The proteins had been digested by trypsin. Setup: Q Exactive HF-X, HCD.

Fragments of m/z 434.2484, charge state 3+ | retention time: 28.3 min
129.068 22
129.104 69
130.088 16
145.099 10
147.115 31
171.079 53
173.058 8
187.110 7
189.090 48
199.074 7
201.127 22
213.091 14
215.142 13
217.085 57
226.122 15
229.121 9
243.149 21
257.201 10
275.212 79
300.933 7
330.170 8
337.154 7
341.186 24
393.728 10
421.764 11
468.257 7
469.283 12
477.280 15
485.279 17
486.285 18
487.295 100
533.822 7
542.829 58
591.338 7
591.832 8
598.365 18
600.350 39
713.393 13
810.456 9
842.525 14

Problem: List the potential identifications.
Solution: TDLENKLPDKK [99%]

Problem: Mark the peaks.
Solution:
y1-H2O 129.10
y1-NH3 130.09
y1 147.12
y3-NH3++ 187.11
a2 189.09
b2-H2O 199.07
int. DL-CO 201.13
int. PD 213.09
b2 217.09
int. DL 229.12
int. NK 243.15
y2-H2O 257.20
y2 275.21
b3 330.17
int. PDK 341.19
y7++ 421.76
y4-H2O 469.28
y8-H2O++ 477.28
int. LENK 485.28
y8++ 486.29
y4 487.30
y9-H2O++ 533.82
y9++ 542.83
y10-H2O++ 591.34
y10-NH3++ 591.83
y7 842.53

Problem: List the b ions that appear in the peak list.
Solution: b2 and b3.

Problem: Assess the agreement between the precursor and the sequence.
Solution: The m/z should be 434.2418 in theory, so the error is +15.3 ppm.

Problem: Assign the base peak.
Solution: m/z 487.295 is y4: the last 4 residues (PDKK), charge 1+.

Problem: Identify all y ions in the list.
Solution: y1, y2, y4, y7, y8 and y9.